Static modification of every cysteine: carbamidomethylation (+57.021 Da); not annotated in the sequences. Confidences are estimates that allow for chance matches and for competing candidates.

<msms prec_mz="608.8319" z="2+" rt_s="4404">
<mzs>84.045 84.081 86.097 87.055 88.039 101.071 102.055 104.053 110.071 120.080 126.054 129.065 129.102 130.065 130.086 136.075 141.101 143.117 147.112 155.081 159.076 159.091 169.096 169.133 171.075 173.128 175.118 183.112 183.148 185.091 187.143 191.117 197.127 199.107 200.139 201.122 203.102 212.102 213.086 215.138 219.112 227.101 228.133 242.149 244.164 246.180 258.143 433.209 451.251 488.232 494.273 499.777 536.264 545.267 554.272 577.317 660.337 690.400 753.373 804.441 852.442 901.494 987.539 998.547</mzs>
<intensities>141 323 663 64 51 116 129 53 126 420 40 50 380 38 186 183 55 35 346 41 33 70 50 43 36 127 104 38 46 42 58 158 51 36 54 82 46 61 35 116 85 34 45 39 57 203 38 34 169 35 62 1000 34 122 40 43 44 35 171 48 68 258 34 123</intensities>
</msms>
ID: FAPPNLTTEVK
Est. probability: 0.99
Runners-up: none close
Modifications: none; Molecular formula: C56H89N13O17; Cleavages seen: 7 of 10; Species: Sparus aurata; Precursor neutral mass: 1215.649 Da; Peptide ends: one end was not made by the enzyme; Stretches of unproven order: F1-A2, T7-E9
Peak assignments:
m/z 84.045: immonium E-H2O
m/z 84.081: immonium K-NH3
m/z 86.097: immonium L/I
m/z 87.055: immonium N
m/z 102.055: immonium E
m/z 120.080: immonium F
m/z 129.102: y(1)-H2O+
m/z 130.086: y(1)-NH3+
m/z 141.101: internal AP-CO
m/z 147.112: y(1)+
m/z 169.096: internal AP
m/z 185.091: internal TT-H2O
m/z 187.143: internal LT-CO
m/z 191.117: a(2)+
m/z 197.127: internal LT-H2O
m/z 200.139: internal NL-CO
m/z 203.102: internal TT
m/z 212.102: internal PN
m/z 215.138: internal LT
m/z 219.112: b(2)+
m/z 228.133: internal NL
m/z 246.180: y(2)+
m/z 451.251: y(8)++
m/z 499.777: y(9)++
m/z 577.317: y(5)+
m/z 690.400: y(6)+
m/z 804.441: y(7)+
m/z 901.494: y(8)+
m/z 998.547: y(9)+

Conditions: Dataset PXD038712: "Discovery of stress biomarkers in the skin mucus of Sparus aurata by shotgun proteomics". Organism: Sparus aurata. Sample details: material: skin mucus; treatment: hypoxia. Digestion was done with trypsin. The experiment used Q Exactive as its mass spectrometer.